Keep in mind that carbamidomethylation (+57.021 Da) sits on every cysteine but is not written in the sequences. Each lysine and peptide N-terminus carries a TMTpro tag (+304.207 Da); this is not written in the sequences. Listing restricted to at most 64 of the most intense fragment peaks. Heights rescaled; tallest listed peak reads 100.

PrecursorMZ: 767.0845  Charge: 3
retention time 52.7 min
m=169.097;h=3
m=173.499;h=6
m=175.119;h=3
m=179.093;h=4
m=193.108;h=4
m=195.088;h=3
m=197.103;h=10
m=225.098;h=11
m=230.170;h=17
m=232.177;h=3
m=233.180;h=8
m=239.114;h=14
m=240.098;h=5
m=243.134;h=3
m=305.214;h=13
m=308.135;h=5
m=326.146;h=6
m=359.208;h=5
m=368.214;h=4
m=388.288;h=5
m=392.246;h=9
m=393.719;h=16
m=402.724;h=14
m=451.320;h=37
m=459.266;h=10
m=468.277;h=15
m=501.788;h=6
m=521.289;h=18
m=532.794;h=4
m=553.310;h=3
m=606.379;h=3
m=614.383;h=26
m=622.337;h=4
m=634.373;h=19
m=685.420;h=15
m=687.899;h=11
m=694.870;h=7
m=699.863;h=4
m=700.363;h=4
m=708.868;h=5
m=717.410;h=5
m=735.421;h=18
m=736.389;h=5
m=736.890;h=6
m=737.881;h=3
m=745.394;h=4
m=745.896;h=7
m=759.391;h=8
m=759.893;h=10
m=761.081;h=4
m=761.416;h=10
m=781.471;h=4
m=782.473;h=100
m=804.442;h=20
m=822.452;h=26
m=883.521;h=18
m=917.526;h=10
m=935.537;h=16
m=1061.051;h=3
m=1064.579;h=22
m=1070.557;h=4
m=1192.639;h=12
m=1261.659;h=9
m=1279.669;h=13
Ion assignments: 451.320 y1 +K, 614.383 y2 +Y, 685.420 y3 +A, 782.473 y4 +P, 883.521 y5 +T, 392.246 b1 +S, 521.289 b2 +E, 634.373 b3 +L, 735.421 b4 +T, 822.452 b5 +S, 935.537 b6 +I, 1064.579 b7 +E, 1192.639 b8 +Q, 1279.669 b9 +S, 708.868 b10²⁺ +H, 759.391 b11²⁺ +T, 501.788 y6-H2O²⁺, 717.410 b4-H2O, 804.442 b5-H2O, 917.526 b6-H2O, 1261.659 b9-H2O, 699.863 b10-H2O²⁺, 606.379 a3, 761.081 parent-H2O³⁺, 761.416 parent-NH3³⁺, 169.097 internal PA, 197.103 internal SH-CO, 225.098 internal SH, 239.114 internal HT, 243.134 internal EL, 308.135 internal SHT-H2O, 326.146 internal SHT, 305.214 whole tag, 700.363 b10-H2O²⁺ 13C, 759.893 b11²⁺ 13C
Candidates:
  SELTSIEQSHTPAYK (99%)
Modified residues: only the fixed ones | Molecular formula: C89[13C]14H165N21[15N]4O33 | Monoisotopic mass: 2298.2353 Da | Precursor mass error: -1.6 ppm | Intensity explained: 73% | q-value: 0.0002 | Stretches of unproven order: none

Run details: Sample: Rattus norvegicus. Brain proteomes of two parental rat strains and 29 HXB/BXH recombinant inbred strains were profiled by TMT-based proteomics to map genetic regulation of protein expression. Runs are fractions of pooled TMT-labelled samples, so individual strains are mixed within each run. The sample: material: whole brain. The enzyme used for digestion was trypsin. Fragment spectra were generated by HCD and measured on Orbitrap Fusion.